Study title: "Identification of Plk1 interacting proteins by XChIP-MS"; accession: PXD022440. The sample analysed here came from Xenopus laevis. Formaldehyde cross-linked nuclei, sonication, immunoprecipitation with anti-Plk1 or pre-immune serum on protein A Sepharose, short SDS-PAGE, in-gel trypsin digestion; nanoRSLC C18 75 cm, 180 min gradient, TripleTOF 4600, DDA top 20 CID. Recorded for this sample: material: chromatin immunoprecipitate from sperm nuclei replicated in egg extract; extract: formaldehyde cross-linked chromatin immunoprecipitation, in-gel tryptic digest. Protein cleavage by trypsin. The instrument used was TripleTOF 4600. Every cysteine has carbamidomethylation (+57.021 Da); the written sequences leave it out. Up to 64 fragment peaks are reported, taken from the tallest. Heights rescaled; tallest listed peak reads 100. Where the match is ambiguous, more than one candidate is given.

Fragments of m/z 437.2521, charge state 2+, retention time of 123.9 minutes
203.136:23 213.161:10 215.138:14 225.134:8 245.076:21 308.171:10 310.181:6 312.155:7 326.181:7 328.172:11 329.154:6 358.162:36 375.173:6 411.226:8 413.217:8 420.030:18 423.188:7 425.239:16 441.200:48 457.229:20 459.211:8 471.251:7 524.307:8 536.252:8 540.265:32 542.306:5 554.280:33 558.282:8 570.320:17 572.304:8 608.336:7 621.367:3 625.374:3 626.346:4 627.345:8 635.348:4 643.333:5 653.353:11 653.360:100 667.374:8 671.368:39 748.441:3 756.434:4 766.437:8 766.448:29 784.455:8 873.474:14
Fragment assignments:
y2 +AL 203.136
b2 +ED 245.076
b3 +L 358.162
b4 +L 471.251
b6 +IS 671.368
b6-H2O 653.353
Suggested sequence: EDLLISAL
Reliability: 0.45
Other candidates: EDLIISAL [0.45]
Leucine and isoleucine cannot be told apart here.
Observed mass: 872.490 Da